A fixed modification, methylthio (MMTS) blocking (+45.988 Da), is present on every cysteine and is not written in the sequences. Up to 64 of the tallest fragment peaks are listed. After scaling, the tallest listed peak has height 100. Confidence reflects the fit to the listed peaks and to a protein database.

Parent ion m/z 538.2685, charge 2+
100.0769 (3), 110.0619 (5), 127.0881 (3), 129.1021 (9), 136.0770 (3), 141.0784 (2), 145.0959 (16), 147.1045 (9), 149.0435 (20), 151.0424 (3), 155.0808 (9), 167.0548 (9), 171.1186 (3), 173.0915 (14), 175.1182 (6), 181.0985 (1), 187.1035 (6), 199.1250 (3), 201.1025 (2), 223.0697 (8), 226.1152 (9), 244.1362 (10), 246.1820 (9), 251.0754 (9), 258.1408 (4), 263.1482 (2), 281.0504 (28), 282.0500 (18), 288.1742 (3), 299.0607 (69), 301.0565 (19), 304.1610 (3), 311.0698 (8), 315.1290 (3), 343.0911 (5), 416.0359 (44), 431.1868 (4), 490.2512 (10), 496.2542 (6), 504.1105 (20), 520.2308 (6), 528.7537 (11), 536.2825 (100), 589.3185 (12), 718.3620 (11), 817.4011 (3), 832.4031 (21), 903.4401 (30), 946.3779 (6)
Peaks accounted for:
903.4401: y8
832.4031: y7
145.0959: a2
173.0915: b2
589.3185: y5
718.3620: y6
490.2512: y4
226.1152: b3-H2O
155.0808: b2-H2O
246.1820: y2
129.1021: y1-H2O
315.1290: int ANE
Peptide matches:
- ATANEVEDVK: 99%
Chemical formula: C44H74N12O19; Calculated mass: 1074.5193 Da; Mass error: +2.9 ppm; Intensity explained: 25%; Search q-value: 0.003; Protein match: protein disulfide-isomerase (HPBE_LOCUS6202, A0A183FHF8); Order not fixed by the main ion series: A1-T2, E7-D8, V9-K10

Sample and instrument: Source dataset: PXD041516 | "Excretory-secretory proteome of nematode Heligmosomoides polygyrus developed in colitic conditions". Organism: Heligmosomoides polygyrus bakeri. Conditions of this sample: material: excretory-secretory products; time: L4 stage (6 days post infection). Protease for the digest: trypsin. Acquired on LTQ Orbitrap Elite.